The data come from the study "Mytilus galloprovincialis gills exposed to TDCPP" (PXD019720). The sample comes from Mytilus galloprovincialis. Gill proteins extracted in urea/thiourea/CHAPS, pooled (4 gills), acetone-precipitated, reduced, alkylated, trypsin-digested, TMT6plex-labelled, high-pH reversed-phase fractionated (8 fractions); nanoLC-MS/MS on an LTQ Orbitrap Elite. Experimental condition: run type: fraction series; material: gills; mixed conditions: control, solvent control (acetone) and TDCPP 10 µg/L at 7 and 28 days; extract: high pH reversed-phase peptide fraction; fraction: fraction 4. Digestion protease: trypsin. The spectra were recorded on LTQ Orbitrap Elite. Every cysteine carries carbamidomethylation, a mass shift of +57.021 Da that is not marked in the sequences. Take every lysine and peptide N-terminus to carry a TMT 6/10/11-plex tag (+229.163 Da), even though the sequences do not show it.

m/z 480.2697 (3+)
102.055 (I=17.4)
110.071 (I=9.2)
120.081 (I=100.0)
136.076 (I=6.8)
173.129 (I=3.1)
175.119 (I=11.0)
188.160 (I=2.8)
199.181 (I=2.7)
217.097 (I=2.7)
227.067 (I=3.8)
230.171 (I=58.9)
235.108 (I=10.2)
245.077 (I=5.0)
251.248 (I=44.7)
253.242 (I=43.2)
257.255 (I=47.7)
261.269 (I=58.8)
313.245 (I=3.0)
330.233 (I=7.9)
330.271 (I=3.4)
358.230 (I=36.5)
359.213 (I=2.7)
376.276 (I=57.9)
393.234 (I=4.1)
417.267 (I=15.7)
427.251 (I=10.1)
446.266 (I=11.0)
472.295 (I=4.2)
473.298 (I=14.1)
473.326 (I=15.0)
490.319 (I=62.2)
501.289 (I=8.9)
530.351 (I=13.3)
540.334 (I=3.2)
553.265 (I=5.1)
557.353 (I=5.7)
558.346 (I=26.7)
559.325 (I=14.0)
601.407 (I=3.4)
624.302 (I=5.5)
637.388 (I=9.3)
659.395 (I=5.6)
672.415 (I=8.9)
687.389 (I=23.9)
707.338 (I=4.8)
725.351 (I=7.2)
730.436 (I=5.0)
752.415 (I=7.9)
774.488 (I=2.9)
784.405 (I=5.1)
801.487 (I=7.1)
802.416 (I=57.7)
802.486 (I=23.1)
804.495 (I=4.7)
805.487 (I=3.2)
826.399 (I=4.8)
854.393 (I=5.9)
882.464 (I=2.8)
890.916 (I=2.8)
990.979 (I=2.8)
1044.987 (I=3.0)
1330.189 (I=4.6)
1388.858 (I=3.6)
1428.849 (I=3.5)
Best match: QSIEDFNK
Probability: 99%
Competing matches: -
Precursor error: +0.2 ppm | Intensity explained: 56% | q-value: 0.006 | Order not fixed by the main ion series: S2-I3
Ion assignments:
120.081: immonium F
490.319: y2
230.171: intact tag
376.276: y1
802.416: b5
358.230: b1
558.346: b3
687.389: b4
102.055: immonium E
417.267: a2
473.298: y2-NH3
530.351: a3
427.251: b2-H2O
637.388: y3
330.233: a1
752.415: y4
659.395: a4
784.405: b5-H2O
245.077: ED internal
227.067: ED-H2O internal
540.334: b3-H2O